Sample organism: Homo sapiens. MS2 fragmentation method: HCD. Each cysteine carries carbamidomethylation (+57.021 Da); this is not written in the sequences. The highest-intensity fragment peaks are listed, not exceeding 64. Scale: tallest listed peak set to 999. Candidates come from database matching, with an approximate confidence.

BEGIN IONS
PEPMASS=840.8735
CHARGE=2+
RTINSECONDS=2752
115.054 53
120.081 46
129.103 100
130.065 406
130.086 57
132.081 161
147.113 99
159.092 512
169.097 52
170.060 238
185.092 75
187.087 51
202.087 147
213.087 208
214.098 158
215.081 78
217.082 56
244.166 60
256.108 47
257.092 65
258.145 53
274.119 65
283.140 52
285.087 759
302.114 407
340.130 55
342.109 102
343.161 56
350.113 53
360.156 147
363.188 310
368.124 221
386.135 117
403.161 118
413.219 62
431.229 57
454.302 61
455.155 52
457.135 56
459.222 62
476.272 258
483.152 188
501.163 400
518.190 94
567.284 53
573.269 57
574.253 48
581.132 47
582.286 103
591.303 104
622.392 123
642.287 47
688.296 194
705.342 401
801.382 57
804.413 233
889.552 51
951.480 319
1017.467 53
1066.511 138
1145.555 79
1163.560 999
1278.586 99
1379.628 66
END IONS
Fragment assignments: 147.113 [y1] | 363.188 [y3] | 476.272 [y4] | 591.303 [y5] | 705.342 [y6] | 804.413 [y7] | 951.480 [y8] | 1066.511 [y9] | 1163.560 [y10] | 582.286 [y10++] | 1278.586 [y11] | 1379.628 [y12] | 302.114 [b2] | 403.161 [b3] | 518.190 [b4] | 129.103 [y1-H2O] | 130.086 [y1-NH3] | 258.145 [y2-H2O] | 1145.555 [y10-H2O] | 274.119 [a2] | 185.092 [int. DP-CO] | 213.087 [int. DP] | 217.082 [int. DT] | 343.161 [int. NDI] | 360.156 [int. PDF] | 459.222 [int. PDFV] | 573.269 [int. PDFVN] | 688.296 [int. PDFVND] | 120.081 [immonium F] | 159.092 [immonium W]
Sequences that fit:
#1 WDTDPDFVNDISEK (very high)
Molecular formula: C74H105N17O28
Calculated mass: 1679.7315 Da
Matched intensity: 57%
Cleavages seen: 11 of 13
Source protein: Hematopoietic lineage cell-specific protein (HCLS1, P14317)
Residues: 21-34
Order not shown by the fragments: W1-D2, S12-E13